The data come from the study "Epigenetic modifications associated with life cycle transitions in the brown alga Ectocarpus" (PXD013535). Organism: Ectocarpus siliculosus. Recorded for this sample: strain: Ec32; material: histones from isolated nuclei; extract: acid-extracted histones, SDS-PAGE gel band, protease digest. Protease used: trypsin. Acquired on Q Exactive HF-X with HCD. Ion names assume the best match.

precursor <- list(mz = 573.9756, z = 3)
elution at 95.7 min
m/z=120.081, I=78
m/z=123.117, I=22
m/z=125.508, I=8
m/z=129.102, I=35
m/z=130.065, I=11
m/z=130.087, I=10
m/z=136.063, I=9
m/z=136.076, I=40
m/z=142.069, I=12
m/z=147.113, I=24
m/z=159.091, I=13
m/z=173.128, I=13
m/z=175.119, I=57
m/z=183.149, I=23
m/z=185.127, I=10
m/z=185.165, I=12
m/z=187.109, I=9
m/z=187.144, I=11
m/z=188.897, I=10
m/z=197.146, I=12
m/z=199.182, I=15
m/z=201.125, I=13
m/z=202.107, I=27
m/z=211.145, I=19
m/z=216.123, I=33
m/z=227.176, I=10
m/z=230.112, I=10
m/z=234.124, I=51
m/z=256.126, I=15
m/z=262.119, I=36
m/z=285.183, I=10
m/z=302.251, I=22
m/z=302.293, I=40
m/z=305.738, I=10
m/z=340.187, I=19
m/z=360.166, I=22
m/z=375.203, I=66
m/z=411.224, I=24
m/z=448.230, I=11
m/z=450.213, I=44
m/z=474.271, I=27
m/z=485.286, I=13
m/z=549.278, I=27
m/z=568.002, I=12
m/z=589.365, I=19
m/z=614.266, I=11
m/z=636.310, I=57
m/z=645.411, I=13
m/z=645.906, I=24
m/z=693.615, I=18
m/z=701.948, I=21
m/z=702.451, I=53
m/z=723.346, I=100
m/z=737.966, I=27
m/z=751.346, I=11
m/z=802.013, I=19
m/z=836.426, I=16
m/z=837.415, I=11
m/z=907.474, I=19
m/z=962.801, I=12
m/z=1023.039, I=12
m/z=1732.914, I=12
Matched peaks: 120.081 imm. F, 175.119 y1+, 234.124 a2+, 262.119 b2+, 340.187 internal-PLE, 375.203 b3+, 411.224 internal-PLEA, 450.213 y4+, 474.271 b4+, 549.278 y5+, 636.310 y6+, 723.346 y7+, 836.426 y8+, 907.474 y9+
Sequence: NFLVPLEALSSVSGMR (confident)
Molecular formula: C76H126N20O23S
Precursor mass error: +1.4 ppm
Bonds covered: 10 of 15
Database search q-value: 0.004
Protein: Endonuclease (Esi_0020_0074, D8LHV3)
Residues: 287-302
Neutral mass: 1718.905 Da
Residues whose order the peaks leave open: N1-F2, P5-E7, S13-M15